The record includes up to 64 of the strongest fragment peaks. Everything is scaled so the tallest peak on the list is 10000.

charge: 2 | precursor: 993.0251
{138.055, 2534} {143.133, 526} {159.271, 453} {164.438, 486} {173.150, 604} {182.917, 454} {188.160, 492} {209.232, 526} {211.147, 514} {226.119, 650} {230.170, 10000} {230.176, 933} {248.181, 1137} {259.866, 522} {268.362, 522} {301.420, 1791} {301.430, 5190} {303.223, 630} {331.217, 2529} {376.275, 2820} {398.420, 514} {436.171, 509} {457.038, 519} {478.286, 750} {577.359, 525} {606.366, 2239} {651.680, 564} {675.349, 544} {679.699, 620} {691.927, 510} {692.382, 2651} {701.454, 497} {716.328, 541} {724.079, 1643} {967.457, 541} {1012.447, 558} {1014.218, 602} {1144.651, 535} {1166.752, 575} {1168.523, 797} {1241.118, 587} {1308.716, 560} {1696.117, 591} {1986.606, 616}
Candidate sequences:
1) [TMT6plex]-TFVDEEGC[Carbamidomethyl]IVTEK[TMT6plex], probability 0.99
Chemical formula: C81[13C]8H143N17[15N]2O29S; Calculated monoisotopic mass: 1984.0229 Da; Precursor mass error: +6.4 ppm; Intensity explained: 43%; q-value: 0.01; Protein match: DNA polymerase delta subunit 3 (Pold3, Q9EQ28); Residues: 387-399; Precursor neutral mass: 1984.036 Da
Annotated peaks:
mz,ion
230.170,whole tag
376.275,y1
692.382,b4
331.217,b1
606.366,y3
478.286,b2
303.223,a1
577.359,b3

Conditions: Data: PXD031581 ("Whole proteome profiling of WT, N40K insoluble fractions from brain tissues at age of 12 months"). The sample was prepared from Mus musculus. Conditions of this sample: run type: fraction series; material: hippocampus; time: 12 months of age; extract: RIPA-insoluble fraction (8 M urea, 2% SDS); tmt mix: wild type and N40K transgenic; fraction: 35. The peptides result from digestion with trypsin. Spectra from Q Exactive HF, fragmentation method HCD.